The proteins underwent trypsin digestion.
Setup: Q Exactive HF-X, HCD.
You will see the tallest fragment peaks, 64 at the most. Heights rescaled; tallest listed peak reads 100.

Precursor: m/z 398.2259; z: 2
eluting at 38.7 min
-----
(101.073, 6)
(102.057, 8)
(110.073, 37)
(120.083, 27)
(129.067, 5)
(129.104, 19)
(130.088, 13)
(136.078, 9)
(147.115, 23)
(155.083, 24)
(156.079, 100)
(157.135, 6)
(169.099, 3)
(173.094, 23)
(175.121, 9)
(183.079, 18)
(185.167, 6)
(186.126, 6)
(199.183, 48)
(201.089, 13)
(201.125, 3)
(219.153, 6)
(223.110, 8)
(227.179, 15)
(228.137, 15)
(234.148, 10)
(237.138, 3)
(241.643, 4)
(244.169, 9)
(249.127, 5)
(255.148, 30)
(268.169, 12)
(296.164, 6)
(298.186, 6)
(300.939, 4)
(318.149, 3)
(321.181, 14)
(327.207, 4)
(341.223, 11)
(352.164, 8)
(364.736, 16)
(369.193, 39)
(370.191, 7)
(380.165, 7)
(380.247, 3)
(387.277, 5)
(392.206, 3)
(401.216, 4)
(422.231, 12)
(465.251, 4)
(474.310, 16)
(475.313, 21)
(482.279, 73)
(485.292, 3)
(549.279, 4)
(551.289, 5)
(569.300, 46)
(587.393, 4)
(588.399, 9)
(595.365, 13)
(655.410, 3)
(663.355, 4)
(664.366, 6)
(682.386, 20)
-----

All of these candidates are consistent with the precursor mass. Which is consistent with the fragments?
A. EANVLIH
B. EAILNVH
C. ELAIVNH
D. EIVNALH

B; EAILNVH. Matched b and y ions per candidate: 4 for A, 8 for B, 4 for C and 1 for D.

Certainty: 99%
What each peak is: 156.079: y1; 482.279: y4; 199.183: internal IL-CO; 369.193: y3; 110.073: immonium H; 255.148: y2; 173.094: a2; 183.079: b2-H2O; 227.179: internal IL; 228.137: internal LN; 595.365: y5; 201.089: b2; 341.223: internal ILN; 352.164: y3-NH3; 102.057: a1; 296.164: b3-H2O; 298.186: y5²⁺; 327.207: internal LNV; 465.251: y4-NH3; 241.643: y4²⁺; 237.138: y2-H2O